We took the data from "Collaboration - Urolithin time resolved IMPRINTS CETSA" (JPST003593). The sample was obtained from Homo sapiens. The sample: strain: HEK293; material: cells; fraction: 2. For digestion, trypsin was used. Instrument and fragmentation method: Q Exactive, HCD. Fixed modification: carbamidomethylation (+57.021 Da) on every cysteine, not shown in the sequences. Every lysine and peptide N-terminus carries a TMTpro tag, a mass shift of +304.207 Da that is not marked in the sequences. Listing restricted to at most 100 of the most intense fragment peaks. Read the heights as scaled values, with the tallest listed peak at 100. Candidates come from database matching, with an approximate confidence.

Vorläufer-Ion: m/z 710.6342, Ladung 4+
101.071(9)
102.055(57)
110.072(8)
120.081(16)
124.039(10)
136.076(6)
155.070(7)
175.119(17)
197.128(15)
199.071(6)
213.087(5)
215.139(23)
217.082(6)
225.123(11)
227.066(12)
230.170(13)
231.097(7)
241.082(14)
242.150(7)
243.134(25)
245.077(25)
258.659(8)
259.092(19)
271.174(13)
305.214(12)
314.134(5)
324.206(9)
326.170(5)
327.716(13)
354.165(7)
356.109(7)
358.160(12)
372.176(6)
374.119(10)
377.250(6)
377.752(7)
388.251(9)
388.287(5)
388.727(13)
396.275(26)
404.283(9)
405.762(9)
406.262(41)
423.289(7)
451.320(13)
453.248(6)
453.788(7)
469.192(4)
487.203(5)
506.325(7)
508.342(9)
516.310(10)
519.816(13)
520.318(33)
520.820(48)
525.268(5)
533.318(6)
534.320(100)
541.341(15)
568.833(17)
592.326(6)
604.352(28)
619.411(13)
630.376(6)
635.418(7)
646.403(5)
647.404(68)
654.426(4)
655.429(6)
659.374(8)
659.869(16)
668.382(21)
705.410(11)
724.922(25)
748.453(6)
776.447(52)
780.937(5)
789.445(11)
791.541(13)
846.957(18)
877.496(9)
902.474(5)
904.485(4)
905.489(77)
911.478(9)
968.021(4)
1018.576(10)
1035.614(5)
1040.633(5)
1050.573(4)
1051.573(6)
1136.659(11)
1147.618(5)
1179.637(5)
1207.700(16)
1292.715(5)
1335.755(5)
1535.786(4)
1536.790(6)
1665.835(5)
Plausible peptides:
1. TQLEELEDELQATEDAKLR | 99%
Mods: only the fixed ones; Chemical formula: C109[13C]14H205N27[15N]4O44; Error: -1.1 ppm; Bond coverage: 16 of 18; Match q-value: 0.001; Precursor neutral mass: 2838.508 Da; Order taken from the database: A16-L18
Fragment annotation: 175.12 (y1 +R); 791.54 (y4 +AKL); 396.28 (y4(2+)); 453.79 (y5(2+) +D); 1035.61 (y6 +E); 1136.66 (y7 +T); 568.83 (y7(2+)); 1207.70 (y8 +A); 604.35 (y8(2+)); 1335.76 (y9 +Q); 668.38 (y9(2+)); 724.92 (y10(2+) +L); 789.45 (y11(2+) +E); 846.96 (y12(2+) +D); 911.48 (y13(2+) +E); 968.02 (y14(2+) +L); 406.26 (b1 +T); 534.32 (b2 +Q); 647.40 (b3 +L); 776.45 (b4 +E); 905.49 (b5 +E); 1018.58 (b6 +L); 1147.62 (b7 +E); 271.17 (y2-NH3); 659.37 (y9-H2O(2+)); 659.87 (y9-NH3(2+)); 780.94 (y11-NH3(2+)); 902.47 (y13-H2O(2+)); 516.31 (b2-H2O); 630.38 (b3-NH3); 506.33 (a2); 619.41 (a3); 748.45 (a4); 877.50 (a5); 213.09 (internal TE-H2O); 215.14 (internal LE-CO); 217.08 (internal ED-CO); 225.12 (internal LE-H2O); 227.07 (internal ED-H2O); 231.10 (internal TE); 241.08 (internal EE-H2O); 242.15 (internal QL); 243.13 (internal LE); 245.08 (internal ED); 259.09 (internal EE); 354.17 (internal LEE-H2O); 356.11 (internal EDE-H2O); 358.16 (internal LED); 372.18 (internal LEE); 374.12 (internal EDE); 487.20 (internal ELED); 101.07 (Imm-Q); 102.06 (Imm-E); 305.21 (cleaved tag)